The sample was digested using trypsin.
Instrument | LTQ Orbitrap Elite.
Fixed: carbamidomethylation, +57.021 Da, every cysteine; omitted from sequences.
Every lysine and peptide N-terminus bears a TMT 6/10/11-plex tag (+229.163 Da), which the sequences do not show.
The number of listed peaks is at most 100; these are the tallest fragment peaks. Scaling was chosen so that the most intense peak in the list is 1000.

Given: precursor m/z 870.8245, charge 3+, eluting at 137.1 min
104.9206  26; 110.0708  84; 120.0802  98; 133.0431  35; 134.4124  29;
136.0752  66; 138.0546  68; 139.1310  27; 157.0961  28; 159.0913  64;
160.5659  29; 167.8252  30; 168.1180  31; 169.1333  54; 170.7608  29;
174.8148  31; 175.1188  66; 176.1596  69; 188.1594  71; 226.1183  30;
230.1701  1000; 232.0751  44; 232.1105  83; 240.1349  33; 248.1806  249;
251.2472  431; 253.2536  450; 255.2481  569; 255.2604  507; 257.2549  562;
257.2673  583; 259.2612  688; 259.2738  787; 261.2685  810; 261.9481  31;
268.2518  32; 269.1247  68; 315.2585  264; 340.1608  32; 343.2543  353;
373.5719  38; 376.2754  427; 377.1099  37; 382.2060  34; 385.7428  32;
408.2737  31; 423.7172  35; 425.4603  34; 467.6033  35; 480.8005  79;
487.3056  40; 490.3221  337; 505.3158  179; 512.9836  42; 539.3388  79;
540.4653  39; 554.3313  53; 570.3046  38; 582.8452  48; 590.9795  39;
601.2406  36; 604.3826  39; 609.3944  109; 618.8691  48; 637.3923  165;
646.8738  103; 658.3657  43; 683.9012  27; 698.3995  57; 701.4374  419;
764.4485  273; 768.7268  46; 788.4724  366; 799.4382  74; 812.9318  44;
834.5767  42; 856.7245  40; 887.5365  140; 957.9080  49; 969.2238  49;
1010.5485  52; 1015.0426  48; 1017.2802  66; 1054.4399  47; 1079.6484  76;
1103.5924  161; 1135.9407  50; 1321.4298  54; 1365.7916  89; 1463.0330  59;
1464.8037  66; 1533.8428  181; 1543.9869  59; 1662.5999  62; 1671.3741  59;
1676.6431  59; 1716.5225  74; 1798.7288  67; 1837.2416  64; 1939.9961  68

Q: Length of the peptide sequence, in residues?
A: Number of residues: 18.

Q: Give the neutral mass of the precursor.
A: M = (m/z − 1.00728) × 3 = 2609.452 Da.

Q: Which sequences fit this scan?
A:
* LKEMFGAGTACVVSPVEK (99%)

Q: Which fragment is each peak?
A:
120.0802,F immonium
133.0431,C(cam) immonium
230.1701,cleaved tag
315.2585,a(1)
343.2543,b(1)
376.2754,y(1)
480.8005,b(4)²⁺
487.3056,y(2)-H2O
505.3158,y(2)
554.3313,b(5)²⁺
582.8452,b(6)²⁺
604.3826,y(3)
646.8738,b(8)²⁺
701.4374,y(4)
788.4724,y(5)
812.9318,b(11)²⁺
887.5365,y(6)